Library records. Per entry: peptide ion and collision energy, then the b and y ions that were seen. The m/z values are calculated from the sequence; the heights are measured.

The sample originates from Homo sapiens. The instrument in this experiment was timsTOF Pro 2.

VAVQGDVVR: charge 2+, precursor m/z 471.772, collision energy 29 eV
[
270.181 (31) (b3)
274.187 (30) (y2)
373.256 (23) (y3)
488.283 (22) (y4)
545.304 (43) (y5)
673.363 (58) (y6)
772.431 (100) (y7)
843.468 (55) (y8)
]

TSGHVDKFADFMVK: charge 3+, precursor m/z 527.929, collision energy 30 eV
[
363.182 (24) (b7²⁺)
377.222 (28) (y3)
383.167 (79) (b4)
429.215 (10) (y7²⁺)
436.717 (42) (b8²⁺)
482.236 (42) (b5)
493.262 (53) (y8²⁺)
524.290 (76) (y4)
529.749 (34) (b10²⁺)
550.776 (18) (y9²⁺)
597.263 (16) (b6)
600.310 (96) (y10²⁺)
603.283 (100) (b11²⁺)
639.317 (98) (y5)
668.803 (6) (b12²⁺)
668.840 (38) (y11²⁺)
697.350 (36) (y12²⁺)
710.354 (64) (y6)
718.337 (47) (b13²⁺)
725.358 (59) (b7)
740.866 (4) (y13²⁺)
857.423 (47) (y7)
872.426 (31) (b8)
943.463 (31) (b9)
985.518 (53) (y8)
1058.490 (44) (b10)
1100.544 (50) (y9)
1199.613 (35) (y10)
1205.559 (15) (b11)
1336.599 (26) (b12)
]

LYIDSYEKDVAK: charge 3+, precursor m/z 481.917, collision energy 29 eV
[
317.218 (9) (y3)
470.243 (100) (y8²⁺)
527.756 (53) (y9²⁺)
560.340 (32) (y5)
564.266 (52) (b9²⁺)
584.298 (44) (y10²⁺)
665.830 (65) (y11²⁺)
689.383 (22) (y6)
755.361 (19) (b6)
852.446 (26) (y7)
939.478 (35) (y8)
1054.505 (23) (y9)
1167.589 (16) (y10)
]

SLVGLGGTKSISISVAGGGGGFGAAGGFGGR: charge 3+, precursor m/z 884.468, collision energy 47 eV
[
357.213 (21) (b4)
436.230 (32) (y4)
448.722 (53) (y10²⁺)
470.297 (43) (b5)
477.233 (46) (y11²⁺)
493.252 (27) (y5)
527.319 (4) (b6)
534.255 (22) (y13²⁺)
550.273 (44) (y6)
550.819 (40) (b12²⁺)
562.765 (31) (y14²⁺)
584.340 (27) (b7)
591.276 (60) (y15²⁺)
607.361 (30) (b13²⁺)
621.310 (42) (y7)
626.794 (39) (y16²⁺)
650.877 (33) (b14²⁺)
685.388 (24) (b8)
692.347 (69) (y8)
700.411 (39) (b15²⁺)
735.930 (45) (b16²⁺)
749.369 (100) (y9)
813.483 (23) (b9)
821.462 (42) (b19²⁺)
878.484 (37) (b21²⁺)
896.437 (76) (y10)
900.515 (22) (b10)
953.459 (45) (y11)
1010.480 (27) (y12)
1013.599 (19) (b11)
1063.043 (45) (y25²⁺)
1067.502 (27) (y13)
1091.554 (43) (y26²⁺)
1100.631 (26) (b12)
1124.523 (11) (y14)
1148.096 (25) (y27²⁺)
1176.606 (45) (y28²⁺)
1181.545 (70) (y15)
1252.582 (33) (y16)
1300.747 (4) (b14)
1399.816 (22) (b15)
1438.682 (17) (y18)
1470.853 (4) (b16)
1527.874 (4) (b17)
]

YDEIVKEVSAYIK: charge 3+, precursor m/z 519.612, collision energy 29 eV
[
279.098 (43) (b2)
408.140 (57) (b3)
423.260 (87) (y3)
439.219 (64) (b7²⁺)
469.271 (55) (y8²⁺)
494.297 (29) (y4)
518.805 (33) (y9²⁺)
521.224 (61) (b4)
575.348 (15) (y10²⁺)
581.329 (56) (y5)
620.293 (18) (b5)
639.869 (59) (y11²⁺)
680.398 (32) (y6)
697.382 (100) (y12²⁺)
809.440 (73) (y7)
877.430 (22) (b7)
937.535 (59) (y8)
976.499 (20) (b8)
1036.604 (22) (y9)
1063.531 (24) (b9)
1134.568 (37) (b10)
]